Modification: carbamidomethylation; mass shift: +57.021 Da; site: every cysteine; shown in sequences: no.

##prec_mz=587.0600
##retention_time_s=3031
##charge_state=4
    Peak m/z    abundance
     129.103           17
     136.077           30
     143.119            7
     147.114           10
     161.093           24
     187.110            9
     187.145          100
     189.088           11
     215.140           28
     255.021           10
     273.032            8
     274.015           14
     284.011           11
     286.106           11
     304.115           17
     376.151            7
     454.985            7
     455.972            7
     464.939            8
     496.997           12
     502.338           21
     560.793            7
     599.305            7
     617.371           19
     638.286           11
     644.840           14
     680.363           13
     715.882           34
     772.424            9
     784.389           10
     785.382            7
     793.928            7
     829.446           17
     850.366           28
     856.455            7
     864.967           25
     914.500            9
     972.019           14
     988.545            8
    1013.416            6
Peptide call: TLTSDVANLANEKEELN[Deamidated]NKLK
Certainty: 85%
Lower-ranked matches: TLTSDVANLANEKEELNN[Deamidated]KLK [5%]
The fragments leave the site open.
Modified residues: deamidation on N17 | Calculated monoisotopic mass: 2344.2122 Da | Source protein: Rho-associated protein kinase 2 (ROCK2, O75116) | Protein's organism: Homo sapiens | Measured neutral mass: 2344.211 Da
Annotation for the first candidate:
ion	m/z
a(2)	187.145
y(12)^2	715.882
b(2)	215.140
y(15)^2	864.967
int. TS-CO	161.093
y(4)	502.338
y(5)	617.371
y(14)^2	829.446
int. TSD	304.115
y(1)-H2O	129.103
y(17)^2	972.019
y(11)^2	680.363
int. TSD-H2O	286.106
int. TS	189.088
y(1)	147.114
b(8)-H2O	784.389
y(16)^2	914.500
y(13)^2	772.424
y(8)	988.545
y(15)-NH3^2	856.455
b(6)-H2O	599.305

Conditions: Organism of origin: Homo sapiens. Proteolytic enzyme: trypsin. How were the ions fragmented? By HCD.